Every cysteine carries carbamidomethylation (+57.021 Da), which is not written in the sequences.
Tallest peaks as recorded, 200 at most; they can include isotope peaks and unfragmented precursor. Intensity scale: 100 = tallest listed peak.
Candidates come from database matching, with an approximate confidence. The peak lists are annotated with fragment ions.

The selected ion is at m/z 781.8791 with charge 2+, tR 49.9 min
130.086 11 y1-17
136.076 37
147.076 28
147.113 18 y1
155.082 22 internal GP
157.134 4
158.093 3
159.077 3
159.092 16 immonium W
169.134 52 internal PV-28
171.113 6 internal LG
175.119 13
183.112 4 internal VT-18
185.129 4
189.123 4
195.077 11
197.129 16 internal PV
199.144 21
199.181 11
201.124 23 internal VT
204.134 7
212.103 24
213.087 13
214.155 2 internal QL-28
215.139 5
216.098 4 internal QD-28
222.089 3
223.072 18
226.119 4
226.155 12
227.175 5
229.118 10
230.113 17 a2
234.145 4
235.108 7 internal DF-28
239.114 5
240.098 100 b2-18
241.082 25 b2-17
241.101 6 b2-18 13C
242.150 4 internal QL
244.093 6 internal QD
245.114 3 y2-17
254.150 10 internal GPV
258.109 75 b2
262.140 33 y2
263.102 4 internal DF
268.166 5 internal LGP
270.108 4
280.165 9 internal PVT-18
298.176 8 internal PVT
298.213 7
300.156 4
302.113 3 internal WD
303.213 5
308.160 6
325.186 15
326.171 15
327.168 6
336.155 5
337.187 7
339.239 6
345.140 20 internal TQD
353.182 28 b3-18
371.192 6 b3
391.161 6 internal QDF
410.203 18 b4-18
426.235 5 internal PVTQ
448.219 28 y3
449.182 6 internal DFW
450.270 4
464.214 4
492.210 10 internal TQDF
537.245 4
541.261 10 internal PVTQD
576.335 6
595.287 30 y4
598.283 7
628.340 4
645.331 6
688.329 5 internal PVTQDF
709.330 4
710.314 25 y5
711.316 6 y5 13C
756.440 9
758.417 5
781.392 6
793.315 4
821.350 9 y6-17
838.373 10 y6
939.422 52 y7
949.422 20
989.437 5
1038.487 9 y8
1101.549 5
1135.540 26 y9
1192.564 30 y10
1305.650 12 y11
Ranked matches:
1) EQLGPVTQDFWDK, 99%
Chemical formula: C71H103N17O23 | Share of listed intensity explained: 67% | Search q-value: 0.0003 | Protein: Apolipoprotein A-I (APOA1, A0A9L0RR06) | Residues: 85-97 | Species: Equus caballus | Observed mass: 1561.744 Da

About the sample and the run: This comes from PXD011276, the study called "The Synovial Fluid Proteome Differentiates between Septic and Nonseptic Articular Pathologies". organism=Equus caballus. Experimental condition: material: synovial fluid; health: healthy; collection: post mortem, abattoir; extract: ProteoMiner low-abundance protein enrichment, on-bead tryptic digest. The enzyme used for digestion was trypsin. Acquisition was done on Q Exactive.